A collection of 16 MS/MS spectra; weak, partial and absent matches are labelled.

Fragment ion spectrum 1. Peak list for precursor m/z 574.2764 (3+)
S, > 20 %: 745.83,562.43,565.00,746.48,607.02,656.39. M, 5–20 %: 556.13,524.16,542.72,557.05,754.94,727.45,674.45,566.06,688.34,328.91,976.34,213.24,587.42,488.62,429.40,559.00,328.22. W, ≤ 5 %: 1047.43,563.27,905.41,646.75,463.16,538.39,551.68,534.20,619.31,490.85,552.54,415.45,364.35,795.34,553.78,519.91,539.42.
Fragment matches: [(213.24, "b2"), (328.22, "b3"), (429.40, "y4"), (488.62, "b10++"), (524.16, "b11++"), (559.00, "b12-H2O++"), (562.43, "b5"), (563.27, "b5 isotope"), (587.42, "y6"), (607.02, "y14-H2O++"), (619.31, "b6"), (656.39, "y7-H2O"), (674.45, "y7"), (688.34, "y15-H2O++"), (727.45, "y8-H2O"), (745.83, "y16-H2O++ or y8"), (754.94, "y16++"), (905.41, "b9"), (976.34, "b10"), (1047.43, "b11")]
Match: IVDYAGGNDAASGTPNAK [0.99]
Matched intensity: 67%
Species: Verticillium longisporum
Order not shown by the fragments: I1-V2, Y4-A5, G7-D9, G13-T14, P15-K18

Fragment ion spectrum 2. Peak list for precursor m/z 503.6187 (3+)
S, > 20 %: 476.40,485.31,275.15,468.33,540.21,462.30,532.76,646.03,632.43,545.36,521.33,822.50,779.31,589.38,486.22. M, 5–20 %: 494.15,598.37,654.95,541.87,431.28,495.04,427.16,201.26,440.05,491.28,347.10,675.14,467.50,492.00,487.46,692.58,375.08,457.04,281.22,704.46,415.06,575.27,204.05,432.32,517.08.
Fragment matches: [(201.26, "b2"), (427.16, "b4"), (457.04, "y8++"), (468.33, "y4"), (485.31, "y9++"), (521.33, "b10++"), (540.21, "b5"), (541.87, "y10++"), (598.37, "y11++"), (654.95, "y12++")]
Match: SLLLLGENNSPVPR [0.90]
Matched intensity: 32%
Order not shown by the fragments: S1-L2, E7-S10, P11-R14

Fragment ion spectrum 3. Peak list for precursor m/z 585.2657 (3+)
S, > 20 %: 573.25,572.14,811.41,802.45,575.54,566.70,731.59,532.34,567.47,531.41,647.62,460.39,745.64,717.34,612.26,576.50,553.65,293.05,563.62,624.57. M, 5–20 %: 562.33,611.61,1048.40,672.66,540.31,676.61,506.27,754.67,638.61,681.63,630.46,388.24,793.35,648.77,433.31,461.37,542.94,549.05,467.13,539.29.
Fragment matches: [(293.05, "y2"), (433.31, "b3"), (506.27, "y4"), (532.34, "b4"), (717.34, "b6"), (731.59, "b13++"), (793.35, "y7"), (802.45, "b14-H2O++"), (811.41, "b14++"), (1048.40, "b9")]
Match: VFWVGQDESLSNVC[Carbamidomethyl]N [0.90]
Matched intensity: 29%
Order not shown by the fragments: V1-W3, G5-Q6, D7-E8, L10-S11, N12-V13

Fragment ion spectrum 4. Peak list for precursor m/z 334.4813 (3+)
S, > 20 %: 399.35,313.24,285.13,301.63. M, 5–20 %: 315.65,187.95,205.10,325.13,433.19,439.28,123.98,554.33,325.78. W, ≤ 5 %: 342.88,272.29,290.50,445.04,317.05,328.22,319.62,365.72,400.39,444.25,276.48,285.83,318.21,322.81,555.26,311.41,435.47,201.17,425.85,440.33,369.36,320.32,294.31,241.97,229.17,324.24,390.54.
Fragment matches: [(205.10, "b2"), (272.29, "y2"), (285.13, "y4++"), (315.65, "y7+++"), (342.88, "y5++"), (365.72, "b6++"), (399.35, "y6++"), (433.19, "b4")]
Match: GM[Oxidation]LDC[Carbamidomethyl]HPR [0.98]
Matched intensity: 45%
Order not shown by the fragments: C5-H6, P7-R8

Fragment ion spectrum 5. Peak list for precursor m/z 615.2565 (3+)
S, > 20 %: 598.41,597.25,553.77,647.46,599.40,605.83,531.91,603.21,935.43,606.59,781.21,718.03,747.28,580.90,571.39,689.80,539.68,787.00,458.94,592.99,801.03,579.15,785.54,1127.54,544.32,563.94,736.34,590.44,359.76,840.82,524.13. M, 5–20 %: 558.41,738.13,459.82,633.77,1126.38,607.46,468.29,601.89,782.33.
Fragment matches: [(359.76, "y7++"), (468.29, "y9++"), (531.91, "y10++"), (563.94, "b9++"), (590.44, "b10-H2O++ or y5"), (605.83, "y11++"), (647.46, "y6 or b12-H2O++"), (718.03, "y7"), (736.34, "b13++"), (781.21, "b6"), (782.33, "b6 isotope"), (801.03, "b14++"), (935.43, "y9"), (1126.38, "b9")]
Match: TPC[Carbamidomethyl]QFFQGC[Carbamidomethyl]AGGC[Carbamidomethyl]EPK [0.90]
Matched intensity: 34%
Order not shown by the fragments: T1-F5, G8-C9, A10-C13, P15-K16

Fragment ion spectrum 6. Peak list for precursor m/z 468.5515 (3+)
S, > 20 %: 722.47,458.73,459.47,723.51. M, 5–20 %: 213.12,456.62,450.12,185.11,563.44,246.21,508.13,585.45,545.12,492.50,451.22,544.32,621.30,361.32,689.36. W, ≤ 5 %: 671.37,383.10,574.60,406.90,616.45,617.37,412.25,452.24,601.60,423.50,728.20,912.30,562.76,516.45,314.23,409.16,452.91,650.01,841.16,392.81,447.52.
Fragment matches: [(361.32, "y2"), (456.62, "b8++"), (492.50, "y3"), (563.44, "y4"), (585.45, "y9++")]
Match: YAYQDSLAMWR [0.90]
Matched intensity: 10%
Order not shown by the fragments: Y1-A2, Y3-L7, W10-R11

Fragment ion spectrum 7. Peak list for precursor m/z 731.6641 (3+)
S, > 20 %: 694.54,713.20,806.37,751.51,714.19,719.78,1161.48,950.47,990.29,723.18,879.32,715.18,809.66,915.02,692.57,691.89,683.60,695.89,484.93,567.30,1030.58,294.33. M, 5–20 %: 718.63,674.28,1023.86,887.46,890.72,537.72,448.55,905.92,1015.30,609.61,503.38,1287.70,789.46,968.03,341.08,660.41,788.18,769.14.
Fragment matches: [(294.33, "y2"), (674.28, "b6-H2O"), (692.57, "b6"), (694.54, "y13++"), (695.89, "b13-H2O++"), (751.51, "y14++"), (789.46, "b7-NH3"), (806.37, "b7"), (879.32, "b16++"), (905.92, "b17-H2O++"), (915.02, "b17++"), (950.47, "b18++"), (1161.48, "y11")]
Match: QFSSEINPEGGDFDYAAAFK [0.60]

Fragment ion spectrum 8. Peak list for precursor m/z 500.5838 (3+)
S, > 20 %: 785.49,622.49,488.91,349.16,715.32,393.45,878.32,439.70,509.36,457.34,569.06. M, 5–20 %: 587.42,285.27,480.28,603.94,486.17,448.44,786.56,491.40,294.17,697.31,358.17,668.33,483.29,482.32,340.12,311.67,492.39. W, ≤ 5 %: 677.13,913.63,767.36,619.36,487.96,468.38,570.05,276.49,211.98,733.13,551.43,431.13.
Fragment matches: [(294.17, "y2"), (311.67, "y5++"), (349.16, "b6-H2O++"), (358.17, "b6++"), (393.45, "y6++"), (439.70, "b7++"), (448.44, "y7-H2O++"), (457.34, "y7++"), (468.38, "b4-H2O"), (486.17, "b4"), (491.40, "y4-H2O"), (509.36, "y4"), (587.42, "b5"), (603.94, "b10++"), (622.49, "y5"), (668.33, "b11-H2O++"), (697.31, "b6-H2O"), (715.32, "b6"), (767.36, "y6-H2O"), (785.49, "y6"), (786.56, "y6 isotope"), (878.32, "b7"), (913.63, "y7")]
Match: QEDLTQYLNTFK [0.99]
Matched intensity: 75%
Order not shown by the fragments: Q1-L4, N9-T10, F11-K12

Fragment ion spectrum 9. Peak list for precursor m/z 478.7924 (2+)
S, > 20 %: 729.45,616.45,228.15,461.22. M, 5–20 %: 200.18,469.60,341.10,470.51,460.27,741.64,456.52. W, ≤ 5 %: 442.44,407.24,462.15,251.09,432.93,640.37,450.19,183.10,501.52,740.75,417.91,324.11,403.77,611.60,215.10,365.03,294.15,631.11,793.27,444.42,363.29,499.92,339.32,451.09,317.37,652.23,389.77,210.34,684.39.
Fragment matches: [(200.18, "a2"), (228.15, "b2"), (317.37, "y3"), (324.11, "b3-NH3"), (341.10, "b3"), (469.60, "parent-H2O++"), (616.45, "y6"), (640.37, "b6"), (729.45, "y7")]
Match: NLLDALGIK [0.98]
Matched intensity: 61%
Order not shown by the fragments: N1-L2, D4-L6, G7-K9

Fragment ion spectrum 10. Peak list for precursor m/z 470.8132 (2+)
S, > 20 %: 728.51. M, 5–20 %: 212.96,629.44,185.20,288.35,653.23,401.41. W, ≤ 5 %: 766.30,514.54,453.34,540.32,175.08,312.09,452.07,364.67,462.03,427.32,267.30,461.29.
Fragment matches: [(175.08, "y1"), (185.20, "a2"), (212.96, "b2"), (288.35, "y2"), (401.41, "y3"), (427.32, "b4"), (514.54, "y4"), (540.32, "b5"), (629.44, "y5"), (653.23, "b6"), (728.51, "y6"), (766.30, "b7")]
Match: LVVDLLLR [0.99]
Matched intensity: 94%
Order not shown by the fragments: L1-V2

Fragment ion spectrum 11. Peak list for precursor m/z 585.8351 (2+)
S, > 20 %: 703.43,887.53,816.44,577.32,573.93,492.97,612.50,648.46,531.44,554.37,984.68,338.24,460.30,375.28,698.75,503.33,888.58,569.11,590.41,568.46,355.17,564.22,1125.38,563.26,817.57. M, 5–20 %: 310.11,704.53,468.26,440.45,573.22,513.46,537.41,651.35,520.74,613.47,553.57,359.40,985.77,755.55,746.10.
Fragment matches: [(355.17, "b3"), (375.28, "y3"), (468.26, "b4"), (492.97, "y9++"), (503.33, "y4"), (563.26, "b5-H2O"), (577.32, "parent-H2O++"), (590.41, "y5"), (703.43, "y6"), (704.53, "y6 isotope"), (816.44, "y7"), (817.57, "y7 isotope"), (887.53, "y8"), (888.58, "y8 isotope"), (984.68, "y9"), (985.77, "y9 isotope")]
Match: WPALISQSLR [0.99]
Matched intensity: 52%
Order not shown by the fragments: S8-R10

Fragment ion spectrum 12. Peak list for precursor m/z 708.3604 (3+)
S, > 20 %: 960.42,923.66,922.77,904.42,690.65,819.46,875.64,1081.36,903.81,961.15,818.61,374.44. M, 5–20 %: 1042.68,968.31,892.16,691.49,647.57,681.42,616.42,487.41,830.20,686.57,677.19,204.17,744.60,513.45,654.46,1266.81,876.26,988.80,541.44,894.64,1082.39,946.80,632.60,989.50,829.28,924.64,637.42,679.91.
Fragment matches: [(204.17, "y2"), (374.44, "y4"), (487.41, "y5"), (541.44, "b10++"), (616.42, "y6"), (681.42, "b13-H2O++"), (690.65, "b13++"), (744.60, "y7"), (875.64, "b16++"), (904.42, "b17++"), (960.42, "b18++"), (968.31, "b9"), (1042.68, "y10"), (1081.36, "b10"), (1082.39, "b10 isotope"), (1266.81, "b12")]
Match: SGAAYM[Oxidation]EELIGQLQEIGIGK [0.90]
Matched intensity: 46%
Order not shown by the fragments: S1-L9, G11-Q12, G19-K20

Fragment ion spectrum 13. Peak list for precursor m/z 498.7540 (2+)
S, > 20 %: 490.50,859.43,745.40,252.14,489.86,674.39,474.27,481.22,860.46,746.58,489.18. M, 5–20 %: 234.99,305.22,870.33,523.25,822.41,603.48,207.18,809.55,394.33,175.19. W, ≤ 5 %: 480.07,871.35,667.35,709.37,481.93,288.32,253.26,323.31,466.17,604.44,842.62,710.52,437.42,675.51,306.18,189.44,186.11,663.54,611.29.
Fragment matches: [(175.19, "y1"), (234.99, "b2-NH3"), (252.14, "b2"), (288.32, "y2"), (305.22, "b3-H2O"), (323.31, "b3"), (394.33, "b4"), (474.27, "y3"), (489.86, "parent-H2O++"), (523.25, "b5"), (603.48, "y4"), (604.44, "y4 isotope"), (674.39, "y5"), (675.51, "y5 isotope"), (709.37, "b6"), (745.40, "y6"), (746.58, "y6 isotope"), (822.41, "b7"), (859.43, "y7"), (860.46, "y7 isotope")]
Match: HNAAEWLR [0.99]
Matched intensity: 67%
Order not shown by the fragments: none

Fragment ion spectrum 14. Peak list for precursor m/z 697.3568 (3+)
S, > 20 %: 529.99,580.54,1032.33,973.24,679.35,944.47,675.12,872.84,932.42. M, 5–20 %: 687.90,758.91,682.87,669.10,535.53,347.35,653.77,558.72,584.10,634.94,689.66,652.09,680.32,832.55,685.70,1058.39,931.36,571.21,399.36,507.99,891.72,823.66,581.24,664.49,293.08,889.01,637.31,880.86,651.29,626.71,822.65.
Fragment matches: [(347.35, "y3"), (399.36, "a4"), (507.99, "b9-H2O++"), (529.99, "y10++"), (580.54, "y11++"), (637.31, "y12++"), (758.91, "y14++"), (832.55, "y8 or y15++"), (872.84, "b16++"), (889.01, "y16++"), (1032.33, "b9")]
Match: LAEIFDELTPEEGEAVVTK [0.90]
Matched intensity: 41%
Species: Verticillium longisporum
Order not shown by the fragments: L1-E3, I4-F5, D6-E7, P10-V16, V17-K19

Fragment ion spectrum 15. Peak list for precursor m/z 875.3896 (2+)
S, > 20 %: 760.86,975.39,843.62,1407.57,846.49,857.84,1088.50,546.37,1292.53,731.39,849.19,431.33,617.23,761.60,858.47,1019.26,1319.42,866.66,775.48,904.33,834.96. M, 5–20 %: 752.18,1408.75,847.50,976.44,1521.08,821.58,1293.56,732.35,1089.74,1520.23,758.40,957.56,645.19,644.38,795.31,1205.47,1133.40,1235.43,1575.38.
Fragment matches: [(431.33, "y3"), (546.37, "y4"), (617.23, "y5"), (644.38, "b6-H2O"), (645.19, "b6-NH3"), (731.39, "y6"), (732.35, "y6 isotope"), (758.40, "b7-NH3"), (760.86, "y13++"), (775.48, "b7"), (846.49, "y7"), (847.50, "y7 isotope"), (866.66, "parent-H2O++"), (904.33, "b8"), (975.39, "y8"), (976.44, "y8 isotope"), (1019.26, "b9"), (1088.50, "y9"), (1133.40, "b10"), (1235.43, "y10"), (1292.53, "y11"), (1293.56, "y11 isotope"), (1319.42, "b12"), (1407.57, "y12"), (1408.75, "y12 isotope")]
Match: TQIDGM[Oxidation]IEDNADQQR [0.99]
Matched intensity: 69%
Order not shown by the fragments: T1-Q2, Q13-R15

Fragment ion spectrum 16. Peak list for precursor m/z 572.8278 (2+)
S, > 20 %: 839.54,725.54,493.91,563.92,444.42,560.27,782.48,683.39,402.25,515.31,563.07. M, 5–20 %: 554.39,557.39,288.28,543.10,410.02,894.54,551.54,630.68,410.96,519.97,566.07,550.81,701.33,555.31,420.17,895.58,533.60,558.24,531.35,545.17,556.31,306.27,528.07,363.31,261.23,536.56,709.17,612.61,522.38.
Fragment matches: [(288.28, "y2"), (306.27, "b3"), (402.25, "b5-H2O"), (420.17, "b5"), (444.42, "y4"), (493.91, "y10++"), (515.31, "y5"), (522.38, "y11++"), (563.92, "parent-H2O++"), (683.39, "b8-H2O"), (701.33, "b8"), (725.54, "y7"), (782.48, "y8"), (839.54, "y9")]
Match: TGFGGPLAGVLR [0.99]
Matched intensity: 63%
Species: Verticillium longisporum
Order not shown by the fragments: P6-L7, G9-V10, L11-R12

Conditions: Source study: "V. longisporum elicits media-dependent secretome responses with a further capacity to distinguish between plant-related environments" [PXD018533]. The sample was sourced from Verticillium longisporum. Experimental condition: strain: Vl43; material: culture supernatant (exoproteome); medium: simulated xylem medium; time: 4 days in test medium after 4 days pre-culture. Peptides were produced with trypsin as the protease. Recorded with CID fragmentation (instrument: LTQ Orbitrap Velos). The fragment scans are low resolution (about ±0.5 m/z).